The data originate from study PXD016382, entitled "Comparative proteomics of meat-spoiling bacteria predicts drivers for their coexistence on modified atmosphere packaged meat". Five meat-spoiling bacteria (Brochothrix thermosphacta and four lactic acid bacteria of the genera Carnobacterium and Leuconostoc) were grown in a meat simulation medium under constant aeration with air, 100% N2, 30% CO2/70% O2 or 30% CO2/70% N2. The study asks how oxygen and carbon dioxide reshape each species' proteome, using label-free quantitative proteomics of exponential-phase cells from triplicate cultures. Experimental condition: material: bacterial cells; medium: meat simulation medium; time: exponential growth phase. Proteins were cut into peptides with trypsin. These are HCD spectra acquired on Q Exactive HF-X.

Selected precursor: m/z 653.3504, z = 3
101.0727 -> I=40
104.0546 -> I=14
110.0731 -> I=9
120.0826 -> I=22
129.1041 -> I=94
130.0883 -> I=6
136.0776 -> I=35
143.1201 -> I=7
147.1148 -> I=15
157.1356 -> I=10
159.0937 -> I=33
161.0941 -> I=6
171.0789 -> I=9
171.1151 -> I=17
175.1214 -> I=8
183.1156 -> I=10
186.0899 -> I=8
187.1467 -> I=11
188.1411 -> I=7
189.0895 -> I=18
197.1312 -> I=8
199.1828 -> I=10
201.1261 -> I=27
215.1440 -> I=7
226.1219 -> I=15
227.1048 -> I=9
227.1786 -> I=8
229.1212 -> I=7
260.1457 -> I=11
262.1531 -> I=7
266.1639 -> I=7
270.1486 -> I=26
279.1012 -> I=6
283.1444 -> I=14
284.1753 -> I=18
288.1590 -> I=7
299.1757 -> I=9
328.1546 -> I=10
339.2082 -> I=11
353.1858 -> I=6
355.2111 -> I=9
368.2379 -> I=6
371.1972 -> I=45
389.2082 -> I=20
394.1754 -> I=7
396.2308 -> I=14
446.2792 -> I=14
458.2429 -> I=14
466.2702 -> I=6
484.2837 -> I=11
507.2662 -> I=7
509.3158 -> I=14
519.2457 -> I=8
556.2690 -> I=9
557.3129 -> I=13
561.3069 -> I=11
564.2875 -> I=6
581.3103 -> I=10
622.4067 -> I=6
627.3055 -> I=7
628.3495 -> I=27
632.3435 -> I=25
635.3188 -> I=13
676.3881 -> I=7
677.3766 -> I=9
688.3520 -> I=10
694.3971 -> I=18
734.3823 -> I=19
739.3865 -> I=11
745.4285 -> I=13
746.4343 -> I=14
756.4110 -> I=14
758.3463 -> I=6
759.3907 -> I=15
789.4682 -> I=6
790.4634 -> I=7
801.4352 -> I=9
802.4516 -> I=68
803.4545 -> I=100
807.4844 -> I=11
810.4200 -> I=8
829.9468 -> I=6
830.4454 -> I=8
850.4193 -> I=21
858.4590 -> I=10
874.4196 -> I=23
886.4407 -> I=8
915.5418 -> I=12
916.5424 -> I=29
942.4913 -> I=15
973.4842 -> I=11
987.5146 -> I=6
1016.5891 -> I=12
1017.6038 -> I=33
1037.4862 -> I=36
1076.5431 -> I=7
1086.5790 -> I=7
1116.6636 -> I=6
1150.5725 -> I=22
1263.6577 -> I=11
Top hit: LGQGPQIIIYDASM(ox)VAHK selected as M+1
Reliability: strong, 90%
Precursor neutral mass: 1957.029 Da (M+1 peak)
Labelled peaks:
129.1041: y1-H2O+
371.1972: y7-H2O++
101.0727: immonium Q
1037.4862: y9+
136.0776: immonium Y
874.4196: y8+
1150.5725: y10+
284.1753: y2+
694.3971: b7+
171.1151: b2+
759.3907: y7+
147.1148: y1+
396.2308: internal-GPQI
104.0546: immonium M
283.1444: internal-QGP
973.4842: y9-CH4SO+
807.4844: b8+
339.2082: internal-PQI
1263.6577: y11+
581.3103: b6+
688.3520: y6+
677.3766: b7-NH3+
299.1757: b3+
801.4352: y14++
110.0731: immonium H
355.2111: y3+
810.4200: y8-CH4SO+
830.4454: y15++ 13C
519.2457: y9++
1086.5790: y10-CH4SO+
143.1201: a2+
676.3881: b7-H2O+
790.4634: b8-NH3+
266.1639: y2-H2O+
789.4682: b8-H2O+
564.2875: b6-NH3+
130.0883: y1-NH3+
829.9468: y15++
Likely co-fragmented peptide: STVTIGLADALSR (2+), giving y1+ 175.1214, b2+ 189.0895, y2+ 262.1531, b3+ 288.1590, b4+ 389.2082, y4+ 446.2792, y5+ 561.3069, y6+ 632.3435, y7+ 745.4285, y8+ 802.4516, y9+ 915.5418, y10+ 1016.5891